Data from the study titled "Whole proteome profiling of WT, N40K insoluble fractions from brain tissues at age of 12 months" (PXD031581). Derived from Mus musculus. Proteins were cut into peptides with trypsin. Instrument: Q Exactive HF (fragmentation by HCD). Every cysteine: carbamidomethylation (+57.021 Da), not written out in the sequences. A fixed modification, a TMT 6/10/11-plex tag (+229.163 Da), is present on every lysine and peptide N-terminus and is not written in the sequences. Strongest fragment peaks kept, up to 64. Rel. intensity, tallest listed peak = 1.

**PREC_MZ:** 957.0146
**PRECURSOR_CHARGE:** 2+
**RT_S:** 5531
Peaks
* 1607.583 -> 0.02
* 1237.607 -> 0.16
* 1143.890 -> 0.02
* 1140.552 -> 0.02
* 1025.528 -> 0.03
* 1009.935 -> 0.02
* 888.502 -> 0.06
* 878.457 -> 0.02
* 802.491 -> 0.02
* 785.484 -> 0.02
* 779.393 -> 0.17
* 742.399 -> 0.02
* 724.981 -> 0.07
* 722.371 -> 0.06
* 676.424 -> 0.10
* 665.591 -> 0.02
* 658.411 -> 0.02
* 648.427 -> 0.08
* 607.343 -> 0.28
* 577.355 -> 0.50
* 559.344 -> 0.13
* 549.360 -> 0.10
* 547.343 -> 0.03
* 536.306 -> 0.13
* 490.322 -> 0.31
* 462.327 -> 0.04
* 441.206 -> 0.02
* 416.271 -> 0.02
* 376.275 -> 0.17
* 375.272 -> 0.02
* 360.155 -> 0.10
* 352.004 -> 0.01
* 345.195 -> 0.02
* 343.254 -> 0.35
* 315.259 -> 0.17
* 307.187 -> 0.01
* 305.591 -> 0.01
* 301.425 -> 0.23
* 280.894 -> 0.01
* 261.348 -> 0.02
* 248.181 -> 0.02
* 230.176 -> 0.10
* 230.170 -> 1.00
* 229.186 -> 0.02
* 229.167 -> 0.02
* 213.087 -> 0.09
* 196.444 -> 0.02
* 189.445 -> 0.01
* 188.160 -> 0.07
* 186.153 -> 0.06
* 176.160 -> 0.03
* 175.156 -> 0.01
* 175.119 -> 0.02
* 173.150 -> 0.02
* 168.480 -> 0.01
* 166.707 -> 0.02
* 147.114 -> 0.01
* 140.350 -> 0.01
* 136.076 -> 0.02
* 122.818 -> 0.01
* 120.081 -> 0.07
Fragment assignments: imm F 120.081; int(PD) 213.087; tag ion 230.170; a1 315.259; b1 343.254; int(PDF) 360.155; y1 376.275; a2 462.327; b2 490.322; y2 536.306; a3 549.360; b3-H2O 559.344; b3 577.355; y3 607.343; a4 648.427; b4-H2O 658.411; b4 676.424; y4 722.371; y5 779.393; y6 878.457; b6 888.502; y7 1025.528; y8 1140.552; y9 1237.607
Likeliest peptide: LFSVPDFVGDACK, 0.99
PTMs: only the fixed ones
Calculated mass: 1912.0170 Da
Error: -1.2 ppm
Bonds covered: 12 of 12
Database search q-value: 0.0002
Organism: Mus musculus
Order not fixed by the main ion series: none